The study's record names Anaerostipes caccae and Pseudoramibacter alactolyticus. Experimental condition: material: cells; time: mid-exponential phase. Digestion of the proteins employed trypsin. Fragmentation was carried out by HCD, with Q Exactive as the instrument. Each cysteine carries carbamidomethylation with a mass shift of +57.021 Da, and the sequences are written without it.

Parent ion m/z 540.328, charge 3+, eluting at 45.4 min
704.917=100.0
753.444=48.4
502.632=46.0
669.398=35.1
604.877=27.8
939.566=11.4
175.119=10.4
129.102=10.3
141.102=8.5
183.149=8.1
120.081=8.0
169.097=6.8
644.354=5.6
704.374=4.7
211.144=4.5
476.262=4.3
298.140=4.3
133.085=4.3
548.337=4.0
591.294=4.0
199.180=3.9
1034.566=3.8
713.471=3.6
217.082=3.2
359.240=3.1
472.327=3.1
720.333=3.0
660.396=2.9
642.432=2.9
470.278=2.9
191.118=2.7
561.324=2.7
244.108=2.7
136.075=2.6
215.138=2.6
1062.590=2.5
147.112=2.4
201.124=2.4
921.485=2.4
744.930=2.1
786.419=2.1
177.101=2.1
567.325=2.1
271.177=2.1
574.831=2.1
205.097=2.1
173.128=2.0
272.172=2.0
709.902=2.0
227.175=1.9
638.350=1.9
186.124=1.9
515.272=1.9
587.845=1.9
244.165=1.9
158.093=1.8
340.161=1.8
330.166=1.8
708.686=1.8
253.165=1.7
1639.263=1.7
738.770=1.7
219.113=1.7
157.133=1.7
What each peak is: 175.12 [y(1)], 359.24 [y(3)], 472.33 [y(4)], 642.43 [y(6)], 713.47 [y(7)], 939.57 [y(9)], 470.28 [y(9)^2+], 548.34 [y(10)^2+], 604.88 [y(11)^2+], 669.40 [y(12)^2+], 704.92 [y(13)^2+], 753.44 [y(14)^2+], 502.63 [y(14)^3+], 211.14 [b(2)], 1034.57 [b(10)], 158.09 [y(1)-NH3], 271.18 [y(2)-NH3], 660.40 [y(12)-H2O^2+], 744.93 [y(14)-NH3^2+], 183.15 [a(2)], 141.10 [int(PA-CO)], 169.10 [int(PA)], 199.18 [int(LL-CO)], 227.18 [int(LL)], 298.14 [int(PAE)], 567.33 [int(PAELR)]
Sequence: LPAELRPEAGLLALR (very high, 99%)
PTMs: none | Calculated monoisotopic mass: 1617.9566 Da | Share of listed intensity explained: 76% | Backbone bonds with an ion: 12 of 14 | Source protein: 3-isopropylmalate dehydrogenase (leuB, B0MCE2) | Organism: Anaerostipes caccae | Measured neutral mass: 1617.962 Da